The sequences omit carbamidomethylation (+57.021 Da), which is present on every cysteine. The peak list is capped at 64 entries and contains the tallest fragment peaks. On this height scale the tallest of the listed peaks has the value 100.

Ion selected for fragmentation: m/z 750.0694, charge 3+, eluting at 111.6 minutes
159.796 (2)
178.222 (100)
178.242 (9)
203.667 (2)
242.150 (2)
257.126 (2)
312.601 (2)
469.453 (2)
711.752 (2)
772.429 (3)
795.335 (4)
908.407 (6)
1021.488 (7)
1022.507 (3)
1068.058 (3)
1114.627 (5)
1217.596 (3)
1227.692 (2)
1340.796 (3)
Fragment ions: 772.429: y6, 1114.627: y9 +TLQ, 1227.692: y10 +I, 1340.796: y11 +L, 1068.058: y18++, 908.407: b8, 1021.488: b9 +L, 1217.596: b11-H2O
Candidate: IGDQDLEHLITLQLQQQQK (0.90)
Mods: none | Formula: C97H162N28O33 | Monoisotopic mass: 2247.1859 Da | Precursor error: +0.2 ppm | Matched intensity: 20% | Bond coverage: 5 of 18 | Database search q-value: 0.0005 | Specificity: one end was not made by the enzyme | Residues whose order the peaks leave open: G2-H8, T11-Q13, L14-K19

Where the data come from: The sample originates from Arabidopsis thaliana. Conditions of this sample: strain: Col-0; method: IP-MS, 140 min gradient, Orbitrap. The digestion used trypsin. MS/MS fragmentation: HCD.